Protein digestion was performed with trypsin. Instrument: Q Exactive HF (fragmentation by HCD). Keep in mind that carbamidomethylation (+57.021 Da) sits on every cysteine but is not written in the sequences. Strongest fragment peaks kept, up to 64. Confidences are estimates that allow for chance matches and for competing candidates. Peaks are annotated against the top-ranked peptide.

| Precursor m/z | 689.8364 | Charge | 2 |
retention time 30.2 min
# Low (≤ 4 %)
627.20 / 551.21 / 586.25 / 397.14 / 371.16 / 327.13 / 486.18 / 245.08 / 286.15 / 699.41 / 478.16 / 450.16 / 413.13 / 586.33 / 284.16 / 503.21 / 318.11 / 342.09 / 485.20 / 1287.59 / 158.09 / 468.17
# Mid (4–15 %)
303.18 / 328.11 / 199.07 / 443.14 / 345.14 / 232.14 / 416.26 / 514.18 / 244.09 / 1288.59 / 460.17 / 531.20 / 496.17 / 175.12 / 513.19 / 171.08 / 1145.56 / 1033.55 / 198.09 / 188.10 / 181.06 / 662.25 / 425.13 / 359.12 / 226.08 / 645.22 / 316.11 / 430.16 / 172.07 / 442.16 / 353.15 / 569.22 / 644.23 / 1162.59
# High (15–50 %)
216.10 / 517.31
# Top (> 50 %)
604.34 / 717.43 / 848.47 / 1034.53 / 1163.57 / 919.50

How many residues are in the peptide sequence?
13 residues in total.

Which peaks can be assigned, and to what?
158.09 -> y1-NH3+, 175.12 -> y1+, 188.10 -> a2+, 198.09 -> b2-H2O+, 199.07 -> b2-NH3+, 216.10 -> b2+, 226.08 -> int(NE-H2O), 232.14 -> y2+, 244.09 -> int(NE), 245.08 -> int(EN[+0.9840]), 286.15 -> y3-NH3+, 303.18 -> y3+, 316.11 -> int(EN[+0.9840]A), 318.11 -> int(N[+0.9840]AM), 327.13 -> b3-H2O+, 328.11 -> b3-NH3+, 345.14 -> b3+, 359.12 -> int(NEN[+0.9840]), 416.26 -> y4+, 430.16 -> int(NEN[+0.9840]A), 442.16 -> b4-H2O+, 443.14 -> b4-NH3+, 460.17 -> b4+, 503.21 -> a5+, 513.19 -> b5-H2O+, 514.18 -> b5-NH3+, 517.31 -> y5+, 531.20 -> b5+, 586.33 -> y6-H2O+, 604.34 -> y6+, 644.23 -> b6-H2O+, 645.22 -> b6-NH3+, 662.25 -> b6+, 699.41 -> y7-H2O+, 717.43 -> y7+, 848.47 -> y8+, 919.50 -> y9+, 1034.53 -> y10+, 1145.56 -> y11-H2O+, 1163.57 -> y11+

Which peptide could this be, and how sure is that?
TNEN[+0.9840]AMISTLAGR
Certainty: high, 99%

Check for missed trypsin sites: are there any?
No missed sites.